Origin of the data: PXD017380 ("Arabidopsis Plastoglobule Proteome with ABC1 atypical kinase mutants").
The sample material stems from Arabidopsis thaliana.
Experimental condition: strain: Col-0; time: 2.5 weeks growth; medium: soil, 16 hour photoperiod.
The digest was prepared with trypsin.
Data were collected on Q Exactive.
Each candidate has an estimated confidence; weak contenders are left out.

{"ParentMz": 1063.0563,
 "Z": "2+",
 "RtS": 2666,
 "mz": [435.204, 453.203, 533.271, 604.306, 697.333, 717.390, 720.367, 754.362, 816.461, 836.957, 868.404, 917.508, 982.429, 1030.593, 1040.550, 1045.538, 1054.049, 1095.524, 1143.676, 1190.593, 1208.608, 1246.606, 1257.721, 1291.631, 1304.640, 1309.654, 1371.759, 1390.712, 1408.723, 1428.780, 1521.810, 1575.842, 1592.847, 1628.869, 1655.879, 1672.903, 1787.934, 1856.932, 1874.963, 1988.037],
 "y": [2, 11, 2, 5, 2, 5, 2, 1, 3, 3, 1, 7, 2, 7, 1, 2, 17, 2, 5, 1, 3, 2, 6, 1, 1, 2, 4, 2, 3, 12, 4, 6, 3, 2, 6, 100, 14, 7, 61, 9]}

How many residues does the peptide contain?
Number of residues: 20.

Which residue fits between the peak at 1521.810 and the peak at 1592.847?
They sit 71.037 apart, and that matches alanine (A) (residue mass 71.037).

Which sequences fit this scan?
HLSDPFGNNLLTVIAGTAER (prob. 99%)

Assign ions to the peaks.
435.204 = b4-H2O, 533.271 = y5, 604.306 = y6, 697.333 = b6, 717.390 = y7, 816.461 = y8, 836.957 = y16++, 868.404 = b8, 917.508 = y9, 1030.593 = y10, 1054.049 = precursor-H2O++, 1095.524 = b10, 1143.676 = y11, 1190.593 = b11-H2O, 1208.608 = b11, 1257.721 = y12, 1309.654 = b12, 1371.759 = y13, 1390.712 = b13-H2O, 1408.723 = b13, 1428.780 = y14, 1521.810 = b14, 1575.842 = y15, 1592.847 = b15, 1655.879 = y16-NH3, 1672.903 = y16, 1787.934 = y17, 1874.963 = y18, 1988.037 = y19

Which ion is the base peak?
The identity of the m/z 1672.903 peak is y16: the last 16 residues (PFGNNLLTVIAGTAER), charge 1+.

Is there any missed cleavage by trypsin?
There are none.